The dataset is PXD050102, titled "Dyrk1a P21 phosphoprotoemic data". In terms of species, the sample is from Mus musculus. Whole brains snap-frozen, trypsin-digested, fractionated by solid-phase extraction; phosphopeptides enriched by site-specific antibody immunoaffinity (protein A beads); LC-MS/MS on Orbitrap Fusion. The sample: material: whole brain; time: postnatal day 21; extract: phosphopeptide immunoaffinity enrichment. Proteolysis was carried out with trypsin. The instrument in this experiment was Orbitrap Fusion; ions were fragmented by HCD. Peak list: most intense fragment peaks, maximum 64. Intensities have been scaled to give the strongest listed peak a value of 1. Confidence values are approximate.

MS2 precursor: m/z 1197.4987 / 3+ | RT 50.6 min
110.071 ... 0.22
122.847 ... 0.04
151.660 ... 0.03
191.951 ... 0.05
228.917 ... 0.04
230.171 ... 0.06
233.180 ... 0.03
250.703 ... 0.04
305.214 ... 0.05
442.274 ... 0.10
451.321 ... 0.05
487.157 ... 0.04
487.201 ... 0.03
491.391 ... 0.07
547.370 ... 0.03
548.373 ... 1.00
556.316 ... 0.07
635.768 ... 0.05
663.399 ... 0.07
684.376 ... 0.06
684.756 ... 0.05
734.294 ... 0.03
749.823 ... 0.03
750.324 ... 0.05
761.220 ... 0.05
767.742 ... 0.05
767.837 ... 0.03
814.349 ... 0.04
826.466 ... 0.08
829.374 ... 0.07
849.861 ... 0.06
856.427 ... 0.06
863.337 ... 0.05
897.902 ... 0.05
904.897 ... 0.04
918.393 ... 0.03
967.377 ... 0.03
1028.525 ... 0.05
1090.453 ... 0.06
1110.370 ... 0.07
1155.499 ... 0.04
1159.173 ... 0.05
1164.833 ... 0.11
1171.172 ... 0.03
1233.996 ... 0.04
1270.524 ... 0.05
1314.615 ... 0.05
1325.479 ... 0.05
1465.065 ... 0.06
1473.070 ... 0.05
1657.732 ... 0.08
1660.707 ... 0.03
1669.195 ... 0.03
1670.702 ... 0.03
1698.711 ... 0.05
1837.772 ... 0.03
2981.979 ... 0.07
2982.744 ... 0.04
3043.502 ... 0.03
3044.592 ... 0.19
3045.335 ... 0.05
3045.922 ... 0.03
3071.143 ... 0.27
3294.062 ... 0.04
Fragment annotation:
y1	451.321
y2	548.373
y3	663.399
y4	826.466
y6	1028.525
y9	1314.615
y12	1657.732
y12++	829.374
y13++	897.902
b1	442.274
b2	556.316
b3	684.376
b5	856.427
b9++	684.756
b10++	734.294
b12++	863.337
b14++	967.377
b8-H3PO4	1155.499
b9-H3PO4	1270.524
b9-H3PO4++	635.768
b11-H3PO4++	749.823
b12-H3PO4++	814.349
b13-H3PO4	1698.711
b13-H3PO4++	849.861
b14-H3PO4++	918.393
b24-H3PO4++	1473.070
precursor-H3PO4+++	1164.833
imm(H)	110.071
cleaved tag	305.214
b11-H3PO4++ isotope	750.324
Shortlist:
1) [TMTpro]-HNQGDS[Phospho]DDDVEEAHPMDGNDSDYDPK[TMTpro] (very high)
PTMs: a TMTpro tag on the N-terminus, phosphorylation on S6 and a TMTpro tag on K26
Formula: C131[13C]14H215N36[15N]4O62PS
Error: +0.9 ppm
Matched intensity: 60%
Backbone bonds with an ion: 15 of 25
Protein's organism: Mus musculus
Order taken from the database: G4-D5, S6-D9, P15-D17, G18-D20, S21-D22